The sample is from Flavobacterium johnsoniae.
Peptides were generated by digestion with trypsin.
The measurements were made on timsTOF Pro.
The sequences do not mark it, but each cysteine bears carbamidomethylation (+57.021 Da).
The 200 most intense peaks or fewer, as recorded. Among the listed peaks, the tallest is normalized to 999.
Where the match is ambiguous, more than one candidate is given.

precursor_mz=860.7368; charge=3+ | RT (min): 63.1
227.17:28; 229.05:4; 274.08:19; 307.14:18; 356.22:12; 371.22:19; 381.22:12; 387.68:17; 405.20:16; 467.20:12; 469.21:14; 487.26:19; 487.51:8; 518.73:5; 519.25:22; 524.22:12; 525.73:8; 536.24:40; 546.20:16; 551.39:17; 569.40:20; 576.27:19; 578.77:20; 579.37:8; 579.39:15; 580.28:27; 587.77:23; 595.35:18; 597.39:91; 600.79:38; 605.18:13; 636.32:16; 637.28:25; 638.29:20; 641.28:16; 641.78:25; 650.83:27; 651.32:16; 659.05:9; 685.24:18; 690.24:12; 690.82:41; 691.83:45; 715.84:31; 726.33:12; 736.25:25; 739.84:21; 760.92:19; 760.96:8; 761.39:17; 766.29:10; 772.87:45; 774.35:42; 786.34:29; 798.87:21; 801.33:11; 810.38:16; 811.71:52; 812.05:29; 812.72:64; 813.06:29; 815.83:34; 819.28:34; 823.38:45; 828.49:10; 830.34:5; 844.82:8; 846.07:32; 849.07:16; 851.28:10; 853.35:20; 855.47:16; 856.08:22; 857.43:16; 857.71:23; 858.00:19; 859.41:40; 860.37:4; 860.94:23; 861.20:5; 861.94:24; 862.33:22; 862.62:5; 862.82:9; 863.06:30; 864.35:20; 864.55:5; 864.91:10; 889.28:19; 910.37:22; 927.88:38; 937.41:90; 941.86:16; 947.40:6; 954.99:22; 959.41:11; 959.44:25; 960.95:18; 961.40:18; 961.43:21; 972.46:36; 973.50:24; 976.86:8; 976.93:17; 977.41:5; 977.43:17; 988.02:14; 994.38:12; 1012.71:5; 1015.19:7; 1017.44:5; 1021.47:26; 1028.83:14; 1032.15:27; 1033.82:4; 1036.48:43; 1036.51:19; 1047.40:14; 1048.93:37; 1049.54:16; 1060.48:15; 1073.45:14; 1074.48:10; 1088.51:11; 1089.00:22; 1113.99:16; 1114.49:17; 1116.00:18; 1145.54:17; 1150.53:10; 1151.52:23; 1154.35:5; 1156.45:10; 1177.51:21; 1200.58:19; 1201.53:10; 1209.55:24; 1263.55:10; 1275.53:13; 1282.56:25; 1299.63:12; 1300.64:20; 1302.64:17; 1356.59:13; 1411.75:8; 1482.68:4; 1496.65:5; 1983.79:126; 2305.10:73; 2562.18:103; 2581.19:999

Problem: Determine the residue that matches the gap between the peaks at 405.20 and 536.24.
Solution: Peak-to-peak difference 131.04; matches methionine (M), residue mass 131.04.

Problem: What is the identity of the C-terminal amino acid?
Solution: Glutamate (E).

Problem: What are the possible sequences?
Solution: LIEKIEEDDDVMNVYHTMKEE (99%)

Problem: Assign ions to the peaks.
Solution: 227.17 (b2), 356.22 (b3), 387.68 (y6(2+)), 405.20 (y3), 469.21 (y7(2+)), 518.73 (y8(2+)), 536.24 (y4), 579.39 (b5-H2O), 597.39 (b5), 600.79 (b10(2+)), 637.28 (y5), 641.28 (y10(2+)), 641.78 (y10(2+) iso1), 690.82 (y11(2+)), 715.84 (b12(2+)), 772.87 (b13(2+)), 774.35 (y6), 855.47 (b7), 927.88 (y15(2+)), 937.41 (y7), 972.46 (b16(2+)), 1036.48 (y8), 1048.93 (y17(2+)), 1088.51 (b18(2+)), 1150.53 (y9), 1177.51 (y19(2+)), 1200.58 (b10), 1263.55 (y10-H2O), 1299.63 (b11), 1983.79 (y16)